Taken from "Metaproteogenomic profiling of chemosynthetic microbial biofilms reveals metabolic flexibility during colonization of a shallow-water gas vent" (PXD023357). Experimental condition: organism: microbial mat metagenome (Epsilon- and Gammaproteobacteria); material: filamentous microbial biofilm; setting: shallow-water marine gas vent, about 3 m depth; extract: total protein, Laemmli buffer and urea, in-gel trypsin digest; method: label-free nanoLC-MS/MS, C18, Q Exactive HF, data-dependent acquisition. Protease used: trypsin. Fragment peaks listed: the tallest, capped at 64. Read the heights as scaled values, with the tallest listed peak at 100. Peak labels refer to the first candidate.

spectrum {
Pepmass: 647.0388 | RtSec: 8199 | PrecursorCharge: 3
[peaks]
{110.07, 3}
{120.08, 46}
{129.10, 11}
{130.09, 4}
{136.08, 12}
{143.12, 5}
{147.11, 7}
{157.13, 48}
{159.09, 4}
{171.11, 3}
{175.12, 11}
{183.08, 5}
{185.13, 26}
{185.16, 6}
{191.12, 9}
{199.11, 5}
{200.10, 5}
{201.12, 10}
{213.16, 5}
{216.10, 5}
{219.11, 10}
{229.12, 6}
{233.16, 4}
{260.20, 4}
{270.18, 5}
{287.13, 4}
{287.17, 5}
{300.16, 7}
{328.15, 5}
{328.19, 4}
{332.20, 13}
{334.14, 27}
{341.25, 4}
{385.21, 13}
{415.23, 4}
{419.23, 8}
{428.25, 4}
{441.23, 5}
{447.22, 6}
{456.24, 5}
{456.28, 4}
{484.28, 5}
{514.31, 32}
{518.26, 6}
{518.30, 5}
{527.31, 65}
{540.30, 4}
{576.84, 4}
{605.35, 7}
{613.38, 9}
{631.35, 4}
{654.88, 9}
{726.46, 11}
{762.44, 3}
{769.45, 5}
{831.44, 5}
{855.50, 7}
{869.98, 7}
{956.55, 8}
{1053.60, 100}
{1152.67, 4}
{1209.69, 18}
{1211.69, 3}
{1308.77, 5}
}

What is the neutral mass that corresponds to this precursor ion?
Take the m/z, subtract 1.00728, multiply what remains by 3, and you get 1938.095 Da.

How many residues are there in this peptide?
Residues: 18.

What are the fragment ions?
175.12 = y1 +R, 514.31 = y4 +PNK, 613.38 = y5 +V, 726.46 = y6 +L, 855.50 = y7 +E, 428.25 = y7²⁺, 956.55 = y8 +T, 1053.60 = y9 +P, 527.31 = y9²⁺, 1152.67 = y10 +V, 576.84 = y10²⁺, 1209.69 = y11 +G, 605.35 = y11²⁺, 1308.77 = y12 +V, 654.88 = y12²⁺, 185.13 = b2 +AI, 332.20 = b3 +F, 518.26 = b5 +AD, 518.30 = y9-H2O²⁺, 157.13 = a2, 171.11 = PT-CO internal, 185.16 = IV-CO internal, 191.12 = FA-CO internal, 199.11 = PT internal, 201.12 = DI-CO internal, 213.16 = IV internal, 219.11 = FA internal, 229.12 = DI internal, 270.18 = IVG internal, 300.16 = ADI internal, 328.15 = PTE internal, 328.19 = DIV internal, 334.14 = FAD internal, 385.21 = DIVG internal, 441.23 = PTEL internal, 447.22 = IFAD internal, 540.30 = PTELV internal, 120.08 = immonium F

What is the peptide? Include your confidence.
AIFADIVGVPTELVPNKR
Confidence in the match: 0.99